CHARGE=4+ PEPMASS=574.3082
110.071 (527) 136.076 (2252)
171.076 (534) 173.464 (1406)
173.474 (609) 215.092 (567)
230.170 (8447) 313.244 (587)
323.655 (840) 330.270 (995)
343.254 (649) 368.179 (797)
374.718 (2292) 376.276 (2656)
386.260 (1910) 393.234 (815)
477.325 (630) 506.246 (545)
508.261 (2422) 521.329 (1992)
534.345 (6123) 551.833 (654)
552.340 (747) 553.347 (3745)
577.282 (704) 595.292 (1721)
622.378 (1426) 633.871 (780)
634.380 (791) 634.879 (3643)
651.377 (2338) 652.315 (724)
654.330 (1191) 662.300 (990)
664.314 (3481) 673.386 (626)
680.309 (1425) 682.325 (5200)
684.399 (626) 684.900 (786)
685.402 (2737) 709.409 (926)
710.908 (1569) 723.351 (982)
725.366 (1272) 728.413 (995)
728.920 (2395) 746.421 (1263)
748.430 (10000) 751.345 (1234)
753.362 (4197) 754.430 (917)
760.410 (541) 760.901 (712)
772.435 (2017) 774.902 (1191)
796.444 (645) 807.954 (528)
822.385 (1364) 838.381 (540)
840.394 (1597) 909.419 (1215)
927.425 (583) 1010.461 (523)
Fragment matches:
mz,ion
136.076,imm. Y
230.170,whole tag
376.276,y(1)
393.234,b(1)
477.325,y(2)
508.261,b(2)
534.345,y(3)
552.340,y(6) 2+
577.282,b(3)-H2O
595.292,b(3)
622.378,internal-TYK[+229.1629]
633.871,y(7) 2+
654.330,a(4)
664.314,b(4)-H2O
682.325,b(4)
684.399,y(8) 2+
684.900,y(8) 2+ iso1
709.409,internal-STYK[+229.1629]
725.366,a(5)
728.413,y(5)-H2O
746.421,y(5)
753.362,b(5)
774.902,b(10) 2+
822.385,b(6)-H2O
840.394,b(6)
909.419,b(7)-H2O
927.425,b(7)
1010.461,b(8)-H2O
Proposed peptide: [+229.1629]-YDSSASSTYK[+229.1629]PN[+0.9840]GTK[+229.1629]
Reliability: secure
Modifications: a TMT 6/10/11-plex tag on the N-terminus, a TMT 6/10/11-plex tag on K10, deamidation on N12 and a TMT 6/10/11-plex tag on K15 | Elemental formula: C92[13C]12H163N20[15N]3O34 | Calculated mass: 2293.2046 Da | Precursor mass error: -0.4 ppm | Matched intensity: 51% | Bonds covered: 13 of 14 | From protein: Aspartic-type endopeptidase-like protein (CTHT_0016370, G0S288) | Protein's organism: Chaetomium thermophilum | Precursor neutral mass: 2293.204 Da

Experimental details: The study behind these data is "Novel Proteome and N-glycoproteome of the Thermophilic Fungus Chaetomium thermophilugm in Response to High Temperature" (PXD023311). organism=Thermochaetoides thermophila. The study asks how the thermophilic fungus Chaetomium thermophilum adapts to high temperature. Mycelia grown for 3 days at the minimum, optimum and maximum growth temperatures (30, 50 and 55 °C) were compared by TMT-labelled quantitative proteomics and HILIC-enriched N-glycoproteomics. The sample: strain: CGMCC 3.17990; material: mycelium; medium: CCM medium; time: 3 days growth; temperature: 30, 50 and 55 °C mixed in one TMT set; fraction: 3. Digested with trypsin. How were the spectra acquired? On Q Exactive Plus, using HCD.